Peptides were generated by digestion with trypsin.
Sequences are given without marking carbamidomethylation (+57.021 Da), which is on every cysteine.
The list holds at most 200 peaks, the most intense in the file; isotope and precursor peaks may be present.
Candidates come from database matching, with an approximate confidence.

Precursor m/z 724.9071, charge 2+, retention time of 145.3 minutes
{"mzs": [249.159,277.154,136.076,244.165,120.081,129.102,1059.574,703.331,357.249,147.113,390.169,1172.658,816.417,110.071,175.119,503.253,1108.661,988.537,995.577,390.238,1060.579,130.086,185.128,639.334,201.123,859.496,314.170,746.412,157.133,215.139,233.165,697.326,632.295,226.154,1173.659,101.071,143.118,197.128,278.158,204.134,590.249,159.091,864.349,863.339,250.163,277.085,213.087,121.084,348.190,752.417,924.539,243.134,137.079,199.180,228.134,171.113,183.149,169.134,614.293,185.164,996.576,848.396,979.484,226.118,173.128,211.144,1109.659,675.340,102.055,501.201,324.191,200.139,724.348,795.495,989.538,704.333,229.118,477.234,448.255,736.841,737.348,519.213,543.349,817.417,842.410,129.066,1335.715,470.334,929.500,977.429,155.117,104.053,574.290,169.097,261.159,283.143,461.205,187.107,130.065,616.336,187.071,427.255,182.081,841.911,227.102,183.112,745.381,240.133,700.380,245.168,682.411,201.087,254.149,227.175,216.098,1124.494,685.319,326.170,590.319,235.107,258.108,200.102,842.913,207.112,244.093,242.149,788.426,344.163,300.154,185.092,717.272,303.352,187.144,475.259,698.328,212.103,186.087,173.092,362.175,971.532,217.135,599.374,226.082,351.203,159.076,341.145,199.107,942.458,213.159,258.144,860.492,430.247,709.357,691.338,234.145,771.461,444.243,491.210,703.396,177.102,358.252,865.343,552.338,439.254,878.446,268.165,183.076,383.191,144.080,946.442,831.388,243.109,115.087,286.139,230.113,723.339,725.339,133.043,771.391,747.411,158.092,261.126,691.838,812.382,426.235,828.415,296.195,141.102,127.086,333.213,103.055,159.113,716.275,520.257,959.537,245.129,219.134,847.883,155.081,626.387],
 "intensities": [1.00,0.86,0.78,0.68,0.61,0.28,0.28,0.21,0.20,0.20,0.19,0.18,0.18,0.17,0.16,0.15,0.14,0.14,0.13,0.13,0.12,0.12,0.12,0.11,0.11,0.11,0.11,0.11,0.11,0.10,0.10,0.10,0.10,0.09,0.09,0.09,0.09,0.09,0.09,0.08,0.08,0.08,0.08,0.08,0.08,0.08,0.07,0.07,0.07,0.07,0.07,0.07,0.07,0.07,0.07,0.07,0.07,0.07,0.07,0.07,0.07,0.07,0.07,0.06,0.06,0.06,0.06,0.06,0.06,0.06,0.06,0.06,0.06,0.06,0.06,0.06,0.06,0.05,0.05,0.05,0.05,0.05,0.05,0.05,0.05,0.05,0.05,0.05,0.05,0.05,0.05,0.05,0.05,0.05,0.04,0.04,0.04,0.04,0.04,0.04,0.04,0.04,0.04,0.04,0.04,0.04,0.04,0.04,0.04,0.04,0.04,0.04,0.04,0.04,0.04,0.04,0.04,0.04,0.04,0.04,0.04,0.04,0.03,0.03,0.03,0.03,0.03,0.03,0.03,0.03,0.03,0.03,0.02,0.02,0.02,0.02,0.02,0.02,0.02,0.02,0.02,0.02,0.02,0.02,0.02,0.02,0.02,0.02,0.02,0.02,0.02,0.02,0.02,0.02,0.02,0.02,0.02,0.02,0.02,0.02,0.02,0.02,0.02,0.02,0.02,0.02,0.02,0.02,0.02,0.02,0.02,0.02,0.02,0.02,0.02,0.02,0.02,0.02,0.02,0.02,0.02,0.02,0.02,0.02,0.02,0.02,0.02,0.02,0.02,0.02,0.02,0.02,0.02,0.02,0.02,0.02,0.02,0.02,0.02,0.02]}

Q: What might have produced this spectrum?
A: IYLAEIM(ox)EIIPK
Confidence: 99%
Alternatives: n/a

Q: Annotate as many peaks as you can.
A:
  147.11 y1+
  244.17 y2+
  357.25 y3+
  470.33 y4+
  599.37 y5+
  746.41 y6+
  859.50 y7+
  430.25 y7++
  988.54 y8+
  1059.57 y9+
  1172.66 y10+
  1335.72 y11+
  277.15 b2+
  390.24 b3+
  590.32 b5+
  703.40 b6+
  979.48 b8+
  129.10 y1-H2O+
  130.09 y1-NH3+
  226.15 y2-H2O+
  682.41 y6-CH4SO+
  795.50 y7-CH4SO+
  924.54 y8-CH4SO+
  995.58 y9-CH4SO+
  1108.66 y10-CH4SO+
  249.16 a2+
  157.13 internal LA-CO
  173.09 internal AE-CO
  183.08 internal AE-H2O
  183.15 internal IP-CO
  185.13 internal LA
  199.18 internal II-CO
  201.09 internal AE
  211.14 internal IP
  215.14 internal EI-CO
  227.18 internal II
  243.13 internal EI
  261.13 internal IM(ox)
  277.09 internal M(ox)E
  314.17 internal LAE
  348.19 internal YLA
  390.17 internal EIM(ox)
  427.26 internal LAEI
  461.21 internal AEIM(ox)
  477.23 internal YLAE
  503.25 internal IM(ox)EI
  519.21 internal EIM(ox)E
  102.06 Imm-E
  104.05 Imm-M
  136.08 Imm-Y
  137.08 Imm-Y iso1
  245.17 y2+ iso1
  250.16 a2+ iso1
  278.16 b2+ iso1
  358.25 y3+ iso1
  747.41 y6+ iso1
  860.49 y7+ iso1
  989.54 y8+ iso1
  996.58 y9-CH4SO+ iso1
  1060.58 y9+ iso1
  1109.66 y10-CH4SO+ iso1
  1173.66 y10+ iso1

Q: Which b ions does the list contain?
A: b2, b3, b5, b6 and b8.

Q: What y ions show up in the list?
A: y1, y2, y3, y4, y5, y6, y7, y8, y9, y10 and y11.